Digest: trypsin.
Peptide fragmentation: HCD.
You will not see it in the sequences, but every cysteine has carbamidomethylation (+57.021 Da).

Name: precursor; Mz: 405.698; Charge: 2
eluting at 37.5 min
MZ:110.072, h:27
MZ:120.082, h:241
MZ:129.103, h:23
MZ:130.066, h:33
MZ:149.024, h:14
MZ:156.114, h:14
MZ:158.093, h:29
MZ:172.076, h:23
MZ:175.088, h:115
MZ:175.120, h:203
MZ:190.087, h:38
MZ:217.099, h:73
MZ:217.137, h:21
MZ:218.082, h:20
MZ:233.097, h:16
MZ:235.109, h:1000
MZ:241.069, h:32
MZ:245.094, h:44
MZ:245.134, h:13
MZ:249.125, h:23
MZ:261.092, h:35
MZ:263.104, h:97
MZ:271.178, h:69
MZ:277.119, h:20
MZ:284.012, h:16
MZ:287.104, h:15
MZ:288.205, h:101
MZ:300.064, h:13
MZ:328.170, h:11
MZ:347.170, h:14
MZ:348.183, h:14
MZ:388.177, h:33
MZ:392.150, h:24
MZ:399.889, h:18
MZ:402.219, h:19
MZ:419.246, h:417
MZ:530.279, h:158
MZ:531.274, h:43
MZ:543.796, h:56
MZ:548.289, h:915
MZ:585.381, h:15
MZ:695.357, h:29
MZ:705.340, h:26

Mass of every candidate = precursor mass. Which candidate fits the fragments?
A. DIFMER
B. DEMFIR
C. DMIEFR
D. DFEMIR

The answer is D. Counting the matched b and y ions gives 3 for A, 4 for B, 3 for C and 8 for D.

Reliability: 0.98
Peak annotations: a2 = 235.109; y4 = 548.289; y3 = 419.246; imm F = 120.082; y1 = 175.120; y4-H2O = 530.279; y2 = 288.205; b2 = 263.104; y2-NH3 = 271.178; b2-H2O = 245.094; int. EM = 261.092; y1-NH3 = 158.093; y5 = 695.357; b3 = 392.150; int. FE-CO = 249.125; int. MI-CO = 217.137; int. FE = 277.119; y3-NH3 = 402.219; int. EM-CO = 233.097; y5(2+) = 348.183; int. MI = 245.134